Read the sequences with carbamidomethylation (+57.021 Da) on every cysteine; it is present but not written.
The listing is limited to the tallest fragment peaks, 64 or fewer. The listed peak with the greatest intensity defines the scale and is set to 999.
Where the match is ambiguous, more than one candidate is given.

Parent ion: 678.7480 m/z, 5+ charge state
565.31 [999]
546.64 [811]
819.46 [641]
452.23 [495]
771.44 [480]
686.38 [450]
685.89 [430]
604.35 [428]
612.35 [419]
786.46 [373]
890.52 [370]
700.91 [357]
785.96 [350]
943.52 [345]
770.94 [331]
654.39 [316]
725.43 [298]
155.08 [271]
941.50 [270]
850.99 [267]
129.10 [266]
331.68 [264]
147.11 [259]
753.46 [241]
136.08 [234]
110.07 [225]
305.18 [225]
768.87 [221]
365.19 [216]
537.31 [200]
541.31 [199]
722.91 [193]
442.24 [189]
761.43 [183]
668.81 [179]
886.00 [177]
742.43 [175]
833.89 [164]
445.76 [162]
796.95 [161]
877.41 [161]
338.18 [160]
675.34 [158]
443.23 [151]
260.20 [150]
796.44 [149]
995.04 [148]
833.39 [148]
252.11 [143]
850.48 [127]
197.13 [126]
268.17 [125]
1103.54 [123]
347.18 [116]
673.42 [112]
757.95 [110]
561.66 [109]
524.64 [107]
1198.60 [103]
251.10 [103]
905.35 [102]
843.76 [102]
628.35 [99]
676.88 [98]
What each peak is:
mz,ion
110.07,Imm-H
129.10,y1-H2O
136.08,Imm-Y
147.11,y1
155.08,internal PG
197.13,internal PV
252.11,internal HN
268.17,internal PGL
305.18,y3
331.68,b6^2
338.18,b3
365.19,internal HNI
442.24,y4
445.76,y8^2
452.23,b4
537.31,a5
541.31,y5
546.64,y15^3
565.31,b5
604.35,y11^2
654.39,y6
675.34,precursor-NH3^5
676.88,y12-H2O^2
685.89,y12^2
686.38,y12^2 M+1
742.43,y13^2
753.46,y7
761.43,b7
768.87,b14^2
770.94,y14^2
771.44,y14^2 M+1
819.46,y15^2
833.39,b15^2
833.89,b15^2 M+1
890.52,y8
Match: TVHNIPVTSNKDDDESPGLYGFLHVIVHSAK (prob. 99%)
Mods: none
Chemical formula: C151H233N41O48
Calculated mass: 3388.7052 Da
Protein match: Active breakpoint cluster region-related protein (ABR, Q12979)
Organism: Homo sapiens
Stretches of unproven order: T1-H3, T8-D14, G21-L23, S29-A30

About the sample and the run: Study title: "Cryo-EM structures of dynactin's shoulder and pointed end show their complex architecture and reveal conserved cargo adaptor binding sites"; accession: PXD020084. Source species: Homo sapiens. Peptides were produced with trypsin as the protease. Data were collected on Orbitrap Fusion Lumos.